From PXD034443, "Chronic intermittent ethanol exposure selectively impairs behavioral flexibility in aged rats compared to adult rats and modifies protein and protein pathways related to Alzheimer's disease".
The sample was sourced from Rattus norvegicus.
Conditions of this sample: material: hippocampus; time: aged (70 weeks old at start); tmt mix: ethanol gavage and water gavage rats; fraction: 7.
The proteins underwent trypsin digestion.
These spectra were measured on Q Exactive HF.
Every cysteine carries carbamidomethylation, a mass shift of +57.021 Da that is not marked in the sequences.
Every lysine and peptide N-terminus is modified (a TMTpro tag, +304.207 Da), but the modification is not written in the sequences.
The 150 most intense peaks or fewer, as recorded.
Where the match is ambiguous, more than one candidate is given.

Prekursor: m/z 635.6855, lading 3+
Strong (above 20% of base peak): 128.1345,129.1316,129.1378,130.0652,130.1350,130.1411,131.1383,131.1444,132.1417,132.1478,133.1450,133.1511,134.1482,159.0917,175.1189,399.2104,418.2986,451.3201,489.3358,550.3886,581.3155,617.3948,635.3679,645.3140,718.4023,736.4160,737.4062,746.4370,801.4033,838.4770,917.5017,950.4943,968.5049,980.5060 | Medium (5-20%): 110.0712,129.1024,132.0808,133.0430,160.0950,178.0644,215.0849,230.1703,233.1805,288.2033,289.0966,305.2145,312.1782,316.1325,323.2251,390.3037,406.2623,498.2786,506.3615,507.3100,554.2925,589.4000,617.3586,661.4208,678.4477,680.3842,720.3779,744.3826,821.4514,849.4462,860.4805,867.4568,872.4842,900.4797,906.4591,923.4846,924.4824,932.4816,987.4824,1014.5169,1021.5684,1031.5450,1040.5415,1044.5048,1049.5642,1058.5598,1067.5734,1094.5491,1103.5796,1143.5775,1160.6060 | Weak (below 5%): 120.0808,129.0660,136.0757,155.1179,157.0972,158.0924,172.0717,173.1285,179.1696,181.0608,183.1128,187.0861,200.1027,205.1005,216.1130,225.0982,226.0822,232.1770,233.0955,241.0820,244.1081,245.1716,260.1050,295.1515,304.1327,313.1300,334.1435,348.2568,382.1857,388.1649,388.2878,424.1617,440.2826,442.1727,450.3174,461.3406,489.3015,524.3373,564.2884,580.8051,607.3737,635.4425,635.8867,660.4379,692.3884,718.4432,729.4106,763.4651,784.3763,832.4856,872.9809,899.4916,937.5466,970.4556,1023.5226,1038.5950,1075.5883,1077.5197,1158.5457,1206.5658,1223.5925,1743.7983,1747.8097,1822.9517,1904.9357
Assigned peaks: 451.3201 y(1), 550.3886 y(2), 678.4477 y(3), 838.4770 y(4), 937.5466 y(5), 1038.5950 y(6), 406.2623 b(1), 507.3100 b(2), 736.4160 b(4), 867.4568 b(5), 968.5049 b(6), 1067.5734 b(7), 660.4379 y(3)-H2O, 661.4208 y(3)-NH3, 821.4514 y(4)-NH3, 1021.5684 y(6)-NH3, 489.3015 b(2)-H2O, 617.3586 b(3)-H2O, 718.4023 b(4)-H2O, 849.4462 b(5)-H2O, 950.4943 b(6)-H2O, 1049.5642 b(7)-H2O, 607.3737 a(3), 316.1325 int(TMT-H2O), 334.1435 int(TMT), 388.1649 int(VCQ), 133.0430 Imm-C(cam), 305.2145 intact tag, 128.1345 tag reporter, 129.1316 tag reporter, 129.1378 tag reporter, 130.1350 tag reporter, 130.1411 tag reporter, 131.1383 tag reporter, 131.1444 tag reporter, 132.1417 tag reporter, 132.1478 tag reporter, 133.1450 tag reporter, 133.1511 tag reporter, 134.1482 tag reporter
Ranking:
1) TTQTMTVCQVK | 0.99
Error: -0.5 ppm
Intensity explained: 49%
Order taken from the database: Q3-T4
Looks chimeric with: LAQENGWGVM[Oxidation]VSHR, charge 3, m/z 635.33; its peaks: 175.1189 y(1), 312.1782 y(2), 399.2104 y(3), 489.3358 b(2), 498.2786 y(4), 617.3948 b(3), 645.3140 y(5), 744.3826 y(6), 746.4370 b(4), 801.4033 y(7), 860.4805 b(5), 917.5017 b(6), 987.4824 y(8), 1044.5048 y(9), 1103.5796 b(7), 1158.5457 y(10), 1160.6060 b(8)